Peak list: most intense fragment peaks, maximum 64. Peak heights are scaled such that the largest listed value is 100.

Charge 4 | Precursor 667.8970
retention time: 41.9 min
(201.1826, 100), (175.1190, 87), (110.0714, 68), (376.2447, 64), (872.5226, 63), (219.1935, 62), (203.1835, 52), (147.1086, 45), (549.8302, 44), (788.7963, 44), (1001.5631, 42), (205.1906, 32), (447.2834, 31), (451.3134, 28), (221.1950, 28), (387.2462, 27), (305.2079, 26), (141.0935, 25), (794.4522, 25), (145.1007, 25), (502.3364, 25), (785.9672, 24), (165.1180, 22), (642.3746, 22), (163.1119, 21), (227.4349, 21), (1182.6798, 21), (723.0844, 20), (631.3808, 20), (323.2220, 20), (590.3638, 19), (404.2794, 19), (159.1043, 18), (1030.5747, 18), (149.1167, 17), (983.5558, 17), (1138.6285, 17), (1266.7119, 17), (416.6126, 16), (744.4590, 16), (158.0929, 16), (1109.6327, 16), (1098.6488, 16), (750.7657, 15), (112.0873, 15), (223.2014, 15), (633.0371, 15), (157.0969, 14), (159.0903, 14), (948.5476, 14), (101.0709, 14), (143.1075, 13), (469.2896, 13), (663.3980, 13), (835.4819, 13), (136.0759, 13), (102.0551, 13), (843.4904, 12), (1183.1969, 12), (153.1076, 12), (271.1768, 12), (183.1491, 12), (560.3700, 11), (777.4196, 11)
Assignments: y1 +R = 175.1190, y4 +TLL = 502.3364, y5 +E = 631.3808, y6 +L = 744.4590, y8 +GA = 872.5226, y9 +E = 1001.5631, y10 +H = 1138.6285, y11(2+) +K[iTRAQ8plex] = 785.9672, y12(2+) +D = 843.4904, y14(2+) +PL = 948.5476, b1 +[iTRAQ8plex]-A = 376.2447, b2 +A = 447.2834, b3 +L = 560.3700, b5(2+) +GR = 387.2462, b8 +PLD = 1098.6488, b8(2+) = 549.8302, b13(3+) = 642.3746, b15(3+) +LE = 723.0844, b17(3+) +TL = 794.4522, y1-17 = 158.0929, y2-17 = 271.1768, y9-18 = 983.5558, b17-17(2+) = 1182.6798, p-18(4+) = 663.3980, immonium E = 102.0551, immonium H = 110.0714, immonium R-17 = 112.0873
Putative IDs:
1. [iTRAQ8plex]-AALGRPLDK[iTRAQ8plex]HEGALETLLR [99%]
Mods: an iTRAQ 8-plex tag on the N-terminus and an iTRAQ 8-plex tag on K9
Elemental formula: C104[13C]14H202N34[15N]2O33
Calculated mass: 2667.5645 Da
Order not fixed by the main ion series: G4-R5, P6-L7, G12-A13, T16-L17

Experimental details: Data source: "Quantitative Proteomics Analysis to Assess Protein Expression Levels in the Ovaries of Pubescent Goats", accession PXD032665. Material from Capra hircus was analysed. Sample details: strain: Anhui white goat; material: ovary; itraq mix: prepubertal and pubertal ovaries. The sample was digested using trypsin. Instrument used: Q Exactive HF.